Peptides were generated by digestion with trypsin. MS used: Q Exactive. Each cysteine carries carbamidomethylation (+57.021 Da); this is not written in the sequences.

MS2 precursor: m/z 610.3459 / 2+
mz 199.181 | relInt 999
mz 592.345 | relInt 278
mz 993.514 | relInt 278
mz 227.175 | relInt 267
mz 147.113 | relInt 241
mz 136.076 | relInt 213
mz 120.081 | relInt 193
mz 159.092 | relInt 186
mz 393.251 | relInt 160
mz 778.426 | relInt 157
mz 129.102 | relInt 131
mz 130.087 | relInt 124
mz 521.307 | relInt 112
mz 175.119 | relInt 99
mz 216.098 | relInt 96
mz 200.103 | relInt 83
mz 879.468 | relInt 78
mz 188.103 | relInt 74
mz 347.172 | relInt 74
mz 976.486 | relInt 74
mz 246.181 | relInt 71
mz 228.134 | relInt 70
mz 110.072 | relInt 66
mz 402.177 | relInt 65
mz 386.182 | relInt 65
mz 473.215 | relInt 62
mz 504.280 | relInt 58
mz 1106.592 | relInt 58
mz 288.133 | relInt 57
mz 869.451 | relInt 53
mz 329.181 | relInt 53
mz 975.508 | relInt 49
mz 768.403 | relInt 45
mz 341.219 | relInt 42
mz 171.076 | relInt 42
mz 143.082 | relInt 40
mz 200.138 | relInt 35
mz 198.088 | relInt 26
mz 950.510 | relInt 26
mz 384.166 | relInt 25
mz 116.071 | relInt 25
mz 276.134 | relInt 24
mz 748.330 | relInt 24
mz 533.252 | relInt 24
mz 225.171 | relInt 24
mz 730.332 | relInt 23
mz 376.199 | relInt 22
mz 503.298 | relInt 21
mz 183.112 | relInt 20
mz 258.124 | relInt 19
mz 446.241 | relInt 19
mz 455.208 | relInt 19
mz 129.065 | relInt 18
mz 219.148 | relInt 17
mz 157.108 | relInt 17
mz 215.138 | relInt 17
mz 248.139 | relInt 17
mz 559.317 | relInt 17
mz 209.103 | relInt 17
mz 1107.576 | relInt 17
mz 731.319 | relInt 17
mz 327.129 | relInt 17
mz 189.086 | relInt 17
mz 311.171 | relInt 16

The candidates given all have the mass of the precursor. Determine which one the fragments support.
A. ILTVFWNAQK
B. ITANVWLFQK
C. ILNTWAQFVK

ILNTWAQFVK (C). b and y ions with a match: 4 for A, 3 for B and 11 for C.

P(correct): 0.99
Matched peaks: imm F 120.081; y1-H2O+ 129.102; y1-NH3+ 130.087; y1+ 147.113; imm W 159.092; internal-NT-CO 188.103; internal-NT-H2O 198.088; a2+ 199.181; internal-AQ 200.103; internal-LN-CO 200.138; internal-NT 216.098; b2+ 227.175; internal-LN 228.134; y2+ 246.181; internal-QF-CO 248.139; internal-WA 258.124; internal-QF 276.134; internal-TW 288.133; internal-LNT-H2O 311.171; internal-LNT 329.181; b3+ 341.219; internal-AQF 347.172; internal-NTW-H2O 384.166; internal-WAQ 386.182; y3+ 393.251; internal-NTW 402.177; internal-AQFV 446.241; internal-NTWA 473.215; y4-H2O+ 503.298; y4-NH3+ 504.280; y4+ 521.307; internal-WAQF 533.252; y5+ 592.345; y6+ 778.426; y7+ 879.468; y8-H2O+ 975.508; y8-NH3+ 976.486; y8+ 993.514; y9+ 1106.592